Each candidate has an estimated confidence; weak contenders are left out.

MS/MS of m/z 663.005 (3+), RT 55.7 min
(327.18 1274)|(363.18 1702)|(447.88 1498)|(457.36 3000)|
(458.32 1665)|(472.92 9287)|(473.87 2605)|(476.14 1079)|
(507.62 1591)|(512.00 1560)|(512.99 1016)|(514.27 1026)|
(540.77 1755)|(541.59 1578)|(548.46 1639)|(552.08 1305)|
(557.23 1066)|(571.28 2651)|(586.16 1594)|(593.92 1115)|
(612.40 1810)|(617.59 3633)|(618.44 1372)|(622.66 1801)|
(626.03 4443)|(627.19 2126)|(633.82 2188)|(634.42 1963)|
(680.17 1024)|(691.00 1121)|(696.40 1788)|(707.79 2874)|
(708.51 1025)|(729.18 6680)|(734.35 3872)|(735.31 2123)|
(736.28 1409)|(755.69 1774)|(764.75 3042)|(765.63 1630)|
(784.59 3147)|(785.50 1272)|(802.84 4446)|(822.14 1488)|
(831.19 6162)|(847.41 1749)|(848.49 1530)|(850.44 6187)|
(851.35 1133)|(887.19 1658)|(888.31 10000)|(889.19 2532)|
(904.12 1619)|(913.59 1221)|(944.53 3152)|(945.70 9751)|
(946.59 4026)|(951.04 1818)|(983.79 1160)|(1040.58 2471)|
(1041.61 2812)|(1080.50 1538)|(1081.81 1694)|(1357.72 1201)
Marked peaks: 586.16 y4, 784.59 y6, 1080.50 y9, 540.77 y9++, 622.66 y10++, 1357.72 y11, 729.18 y12++, 802.84 y13++, 831.19 y14++, 888.31 y15++, 945.70 y16++, 327.18 b3, 514.27 b5-NH3, 785.50 y6 isotope
Candidate: PDNGFVNYPAKPTLYYK
Conf.: 0.99
Chemical formula: C95H135N21O26
Calculated monoisotopic mass: 1985.9887 Da
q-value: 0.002
From protein: Beta-2-glycoprotein 1 (APOH, P02749)
Organism: Homo sapiens
Neutral mass: 1985.993 Da

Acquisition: Sample: Homo sapiens. Protein cleavage by trypsin. Instrument = LTQ Orbitrap Elite; fragmentation = CID. Fragment tolerance: 0.5 m/z.